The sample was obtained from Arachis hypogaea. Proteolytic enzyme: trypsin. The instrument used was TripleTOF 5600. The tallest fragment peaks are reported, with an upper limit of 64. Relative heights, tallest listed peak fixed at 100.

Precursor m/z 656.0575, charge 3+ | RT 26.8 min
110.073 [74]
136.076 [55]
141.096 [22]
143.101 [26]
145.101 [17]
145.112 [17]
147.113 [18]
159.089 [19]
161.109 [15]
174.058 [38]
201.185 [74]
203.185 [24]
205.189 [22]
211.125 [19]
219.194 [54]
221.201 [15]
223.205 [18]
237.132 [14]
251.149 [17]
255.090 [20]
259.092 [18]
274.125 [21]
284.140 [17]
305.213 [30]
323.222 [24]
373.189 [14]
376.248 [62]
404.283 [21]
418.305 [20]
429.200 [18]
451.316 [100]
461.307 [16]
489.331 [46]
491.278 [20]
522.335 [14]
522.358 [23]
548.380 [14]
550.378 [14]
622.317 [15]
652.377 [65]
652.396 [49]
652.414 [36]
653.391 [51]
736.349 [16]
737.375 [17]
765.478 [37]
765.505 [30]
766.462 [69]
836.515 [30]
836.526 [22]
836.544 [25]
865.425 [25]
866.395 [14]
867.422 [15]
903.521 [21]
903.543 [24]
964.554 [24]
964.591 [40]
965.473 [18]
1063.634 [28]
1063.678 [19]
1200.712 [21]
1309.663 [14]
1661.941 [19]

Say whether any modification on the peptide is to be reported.
Yes. Modification(s): an iTRAQ 8-plex tag on the N-terminus and an iTRAQ 8-plex tag on K12.

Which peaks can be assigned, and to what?
451.316 y1; 766.462 y4; 903.521 y5; 376.248 b1; 489.331 b2; 652.396 b3; 765.478 b4; 836.515 b5; 1063.634 b7; 1200.712 b8; 110.073 Imm-H; 136.076 Imm-Y; 305.213 cleaved tag

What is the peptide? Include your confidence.
  (itraq8)-ALYLAQVHLSDK(itraq8): high

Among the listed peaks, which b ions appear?
b1, b2, b3, b4, b5, b7 and b8.

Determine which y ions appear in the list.
y1, y4 and y5.